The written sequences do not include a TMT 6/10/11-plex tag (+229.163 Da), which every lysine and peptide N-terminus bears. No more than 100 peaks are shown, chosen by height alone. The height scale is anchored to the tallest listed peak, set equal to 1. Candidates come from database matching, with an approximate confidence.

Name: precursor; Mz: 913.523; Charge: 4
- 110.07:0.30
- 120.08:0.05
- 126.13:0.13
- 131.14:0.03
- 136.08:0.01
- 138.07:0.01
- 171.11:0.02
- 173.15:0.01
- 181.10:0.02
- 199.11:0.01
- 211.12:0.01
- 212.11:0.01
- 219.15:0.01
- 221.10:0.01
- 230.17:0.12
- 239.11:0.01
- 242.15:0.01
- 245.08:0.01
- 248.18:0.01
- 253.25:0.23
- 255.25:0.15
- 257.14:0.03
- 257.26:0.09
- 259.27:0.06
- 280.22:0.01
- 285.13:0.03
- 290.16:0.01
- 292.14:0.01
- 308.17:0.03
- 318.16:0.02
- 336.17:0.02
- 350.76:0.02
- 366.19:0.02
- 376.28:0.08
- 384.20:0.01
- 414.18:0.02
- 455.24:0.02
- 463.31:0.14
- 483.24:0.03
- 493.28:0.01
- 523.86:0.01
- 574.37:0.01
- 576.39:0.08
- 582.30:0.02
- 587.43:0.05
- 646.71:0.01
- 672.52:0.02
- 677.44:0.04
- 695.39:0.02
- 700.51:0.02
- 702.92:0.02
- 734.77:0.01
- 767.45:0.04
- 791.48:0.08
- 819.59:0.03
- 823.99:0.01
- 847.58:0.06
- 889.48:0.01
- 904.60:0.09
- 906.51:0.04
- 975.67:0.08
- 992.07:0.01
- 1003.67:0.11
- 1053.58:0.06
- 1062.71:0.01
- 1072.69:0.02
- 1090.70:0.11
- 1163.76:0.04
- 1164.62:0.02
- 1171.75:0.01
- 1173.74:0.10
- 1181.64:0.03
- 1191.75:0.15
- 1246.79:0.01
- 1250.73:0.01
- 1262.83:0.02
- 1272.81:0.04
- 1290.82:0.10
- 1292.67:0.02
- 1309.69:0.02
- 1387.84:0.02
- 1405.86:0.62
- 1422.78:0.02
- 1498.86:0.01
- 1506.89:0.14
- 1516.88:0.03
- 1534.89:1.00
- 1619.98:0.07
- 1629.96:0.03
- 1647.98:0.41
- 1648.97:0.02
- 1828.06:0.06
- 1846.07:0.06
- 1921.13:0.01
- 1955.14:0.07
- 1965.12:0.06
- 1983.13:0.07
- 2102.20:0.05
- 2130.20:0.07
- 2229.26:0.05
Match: KLFGVSTVDEIPTHFVLQQFDNTLSK (probable, 90%)
Modifications: only the fixed ones; Chemical formula: C160[13C]12H271N36[15N]3O47; Calculated monoisotopic mass: 3650.0328 Da; Explained intensity: 76%; Species: Pisum sativum
Peak annotations:
110.07 → immonium H
120.08 → immonium F
126.13 → reporter
131.14 → reporter
171.11 → int PT-28
181.10 → int PT-18
199.11 → int PT
211.12 → int TH-28
221.10 → int TH-18
230.17 → tag ion
239.11 → int TH
242.15 → int LQ
245.08 → int DE
257.14 → int HF-28
285.13 → int HF
318.16 → int PTH-18
336.17 → int PTH
350.76 → b2^2
376.28 → y1
384.20 → int HFV
463.31 → y2
483.24 → int PTHF
576.39 → y3
582.30 → int PTHFV
587.43 → b1
672.52 → a2
677.44 → y4
695.39 → int PTHFVL
700.51 → b2
791.48 → y5
819.59 → a3
847.58 → b3
889.48 → y6-17
904.60 → b4
906.51 → y6
975.67 → a5
992.07 → b14^2
1003.67 → b5
1053.58 → y7
1062.71 → a6
1072.69 → b6-18
1090.70 → b6
1163.76 → a7
1164.62 → y8-17
1173.74 → b7-18
1181.64 → y8
1191.75 → b7
1262.83 → a8
1272.81 → b8-18
1290.82 → b8
1292.67 → y9-17
1309.69 → y9
1387.84 → b9-18
1422.78 → y10
1506.89 → a10
1516.88 → b10-18
1534.89 → b10
1619.98 → a11
1629.96 → b11-18
1647.98 → b11
1648.97 → b11 isotope
1828.06 → b13-18
1846.07 → b13
1955.14 → a14
1965.12 → b14-18
1983.13 → b14
2102.20 → a15
2130.20 → b15
2229.26 → b16

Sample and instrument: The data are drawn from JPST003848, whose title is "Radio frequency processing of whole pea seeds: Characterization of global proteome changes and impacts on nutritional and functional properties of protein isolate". Sample from Lathyrus oleraceus subsp. oleraceus. Experimental condition: material: seed protein isolate. Digestion: trypsin. What were the spectra measured on? Q Exactive.